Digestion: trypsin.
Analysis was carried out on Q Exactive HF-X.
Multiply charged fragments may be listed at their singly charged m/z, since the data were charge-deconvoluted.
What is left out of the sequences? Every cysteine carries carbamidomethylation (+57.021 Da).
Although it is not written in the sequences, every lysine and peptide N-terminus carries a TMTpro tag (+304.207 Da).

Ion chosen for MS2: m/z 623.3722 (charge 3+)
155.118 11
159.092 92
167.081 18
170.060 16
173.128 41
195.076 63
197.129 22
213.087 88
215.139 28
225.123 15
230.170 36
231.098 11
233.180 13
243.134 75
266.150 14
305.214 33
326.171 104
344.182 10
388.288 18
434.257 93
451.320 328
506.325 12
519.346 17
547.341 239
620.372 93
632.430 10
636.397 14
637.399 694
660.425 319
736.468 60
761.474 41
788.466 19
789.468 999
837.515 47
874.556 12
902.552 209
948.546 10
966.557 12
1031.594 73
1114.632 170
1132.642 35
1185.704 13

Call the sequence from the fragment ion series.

The precursor at m/z 623.3722 with charge 3+ has a neutral mass of 1867.095 Da.

Reading the y ions from the C-terminus, with water plus a proton (19.018) as the start:
y1 451.320: +432.302 = K(+304.21)
y2 637.399: +186.079 = W
y3 736.468: +99.069 = V
y4 837.515: +101.047 = T
y5 966.557: +129.042 = E
Mass difference, last y ion to MH+: 901.55 = an open gap

b-ion ladder, read starting at the N-terminus, from a single proton (1.007):
b1 434.257: +433.250 = E with the terminal +304.21
b2 547.341: +113.084 = L/I
b3 660.425: +113.084 = L/I
b4 789.468: +129.043 = E
b5 902.552: +113.084 = L/I
b6 1031.594: +129.042 = E
b7 1132.642: +101.048 = T
MH+ less water exceeds the last b ion by 717.45, corresponding to an open gap

Assigned peptide EILEIETVWK, theoretical mass 1867.095 Da. The steps do not tell L from I, so the letters chosen there are not shown by the ladders.

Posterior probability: 99%
Assignments: 159.092 [immonium W]; 213.087 [internal-ET-H2O]; 215.139 [internal-LE-CO]; 225.123 [internal-LE-H2O]; 231.098 [internal-ET]; 243.134 [internal-LE]; 305.214 [cleaved tag]; 326.171 [internal-IET-H2O]; 344.182 [internal-IET]; 434.257 [b1]; 451.320 [y1]; 519.346 [a2]; 547.341 [b2]; 620.372 [y2-NH3]; 632.430 [a3]; 637.399 [y2]; 660.425 [b3]; 736.468 [y3]; 761.474 [a4]; 789.468 [b4]; 837.515 [y4]; 874.556 [a5]; 902.552 [b5]; 948.546 [y5-H2O]; 966.557 [y5]; 1031.594 [b6]; 1114.632 [b7-H2O]; 1132.642 [b7]